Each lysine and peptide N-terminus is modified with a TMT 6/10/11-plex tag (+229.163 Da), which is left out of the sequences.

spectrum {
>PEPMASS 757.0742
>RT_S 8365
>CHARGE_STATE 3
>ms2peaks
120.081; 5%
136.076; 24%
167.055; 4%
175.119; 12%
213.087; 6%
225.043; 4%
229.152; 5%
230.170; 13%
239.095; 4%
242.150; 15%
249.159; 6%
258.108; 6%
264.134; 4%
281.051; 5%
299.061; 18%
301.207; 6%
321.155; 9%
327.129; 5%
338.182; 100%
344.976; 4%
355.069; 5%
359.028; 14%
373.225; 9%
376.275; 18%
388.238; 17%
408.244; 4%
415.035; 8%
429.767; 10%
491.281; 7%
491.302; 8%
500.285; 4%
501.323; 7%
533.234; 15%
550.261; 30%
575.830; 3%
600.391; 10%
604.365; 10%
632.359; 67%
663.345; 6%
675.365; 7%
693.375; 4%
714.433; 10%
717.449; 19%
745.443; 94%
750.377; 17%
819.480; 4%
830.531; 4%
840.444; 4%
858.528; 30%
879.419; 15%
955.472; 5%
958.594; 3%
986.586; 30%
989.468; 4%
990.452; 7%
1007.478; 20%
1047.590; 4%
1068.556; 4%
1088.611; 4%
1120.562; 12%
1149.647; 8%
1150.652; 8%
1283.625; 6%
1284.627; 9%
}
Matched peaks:
175.119 y_1
338.182 y_2
550.261 y_4
663.345 y_5
750.377 y_6
879.419 y_7
1007.478 y_8
1120.562 y_9
1283.625 y_10
301.207 b_1
388.238 b_2
632.359 b_4
745.443 b_5
858.528 b_6
986.586 b_7
1149.647 b_8
321.155 y_2-NH3
533.234 y_4-NH3
989.468 y_8-H2O
990.452 y_8-NH3
604.365 a_4
717.449 a_5
830.531 a_6
958.594 a_7
213.087 int. PD
242.150 int. LQ
258.108 int. QE
120.081 imm F
136.076 imm Y
230.170 tag ion
1150.652 b_8 M+1
1284.627 y_10 M+1
Ranking:
1. ASPFLLQYIQESIPDYR	secure, 99%
PTMs: only the fixed ones
Intensity explained: 75%
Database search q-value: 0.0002
Protein match: GH23275p (Dmel\CG2246, Q9VA53)
Location: 171-187
Measured neutral mass: 2268.201 Da
Order taken from the database: P3-F4, P14-D15

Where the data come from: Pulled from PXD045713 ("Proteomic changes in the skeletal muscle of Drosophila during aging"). Species sampled: Drosophila melanogaster. Proteins were cut into peptides with trypsin. The instrument was Orbitrap Fusion, and the fragmentation method was HCD.